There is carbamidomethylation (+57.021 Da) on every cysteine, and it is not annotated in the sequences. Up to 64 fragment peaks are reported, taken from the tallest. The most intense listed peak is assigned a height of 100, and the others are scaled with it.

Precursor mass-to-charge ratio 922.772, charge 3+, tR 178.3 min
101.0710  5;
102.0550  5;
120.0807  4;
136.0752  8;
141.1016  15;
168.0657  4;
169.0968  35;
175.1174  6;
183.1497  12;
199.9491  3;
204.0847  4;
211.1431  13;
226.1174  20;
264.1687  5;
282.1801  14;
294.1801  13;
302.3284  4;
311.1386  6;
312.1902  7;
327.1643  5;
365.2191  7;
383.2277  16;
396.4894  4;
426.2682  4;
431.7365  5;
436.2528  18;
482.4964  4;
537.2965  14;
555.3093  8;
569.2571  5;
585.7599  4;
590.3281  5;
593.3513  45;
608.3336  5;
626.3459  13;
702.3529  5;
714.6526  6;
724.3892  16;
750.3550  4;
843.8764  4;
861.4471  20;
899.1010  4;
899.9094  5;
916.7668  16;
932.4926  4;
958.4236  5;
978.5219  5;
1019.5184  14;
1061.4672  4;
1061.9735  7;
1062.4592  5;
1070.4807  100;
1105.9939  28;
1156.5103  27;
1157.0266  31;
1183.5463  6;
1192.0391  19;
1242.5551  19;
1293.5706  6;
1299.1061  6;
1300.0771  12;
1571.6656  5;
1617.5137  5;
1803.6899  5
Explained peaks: 175.1174 = y1 +R, 593.3513 = y5, 724.3892 = y6 +M, 861.4471 = y7 +H, 932.4926 = y8 +A, 1019.5184 = y9 +S, 843.8764 = y14^2, 1070.4807 = y18^2, 1105.9939 = y19^2 +A, 1156.5103 = y20^2 +T, 1192.0391 = y21^2 +A, 1242.5551 = y22^2 +T, 1299.1061 = y23^2 +L, 169.0968 = b2 +AP, 282.1801 = b3 +L, 383.2277 = b4 +T, 555.3093 = b6 +AT, 626.3459 = b7 +A, 1061.4672 = y18-H2O^2, 1061.9735 = y18-NH3^2, 264.1687 = b3-H2O, 365.2191 = b4-H2O, 436.2528 = b5-H2O, 537.2965 = b6-H2O, 608.3336 = b7-H2O, 141.1016 = a2, 916.7668 = precursor-NH3^3, 183.1497 = internal PL-CO, 211.1431 = internal PL, 226.1174 = internal PQ, 294.1801 = internal PLT-H2O, 312.1902 = internal PLT, 569.2571 = internal PQLDD, 101.0710 = Imm-Q, 102.0550 = Imm-E, 136.0752 = Imm-Y
Plausible peptides: {"APLTATAPQLDDEEMYSAHMPAHLR isolated at M+1": "strong, 90%"}
PTMs: none
Elemental formula: C119H185N33O39S2
Calculated mass: 2764.2949 Da
Share of listed intensity explained: 78%
Backbone bonds with an ion: 13 of 24
Taxon: Homo sapiens
Measured neutral mass: 2765.294 Da (M+1 peak)
Residues the ladder does not order: A1-P2, P8-D11, D12-Y16, P21-L24

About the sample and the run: The biological source of the sample is Homo sapiens. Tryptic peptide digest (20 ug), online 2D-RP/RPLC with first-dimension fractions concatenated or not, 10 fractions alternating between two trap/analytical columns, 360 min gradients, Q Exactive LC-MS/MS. Sample details: fraction: 05. Protein digestion was performed with trypsin. The data were collected using HCD fragmentation.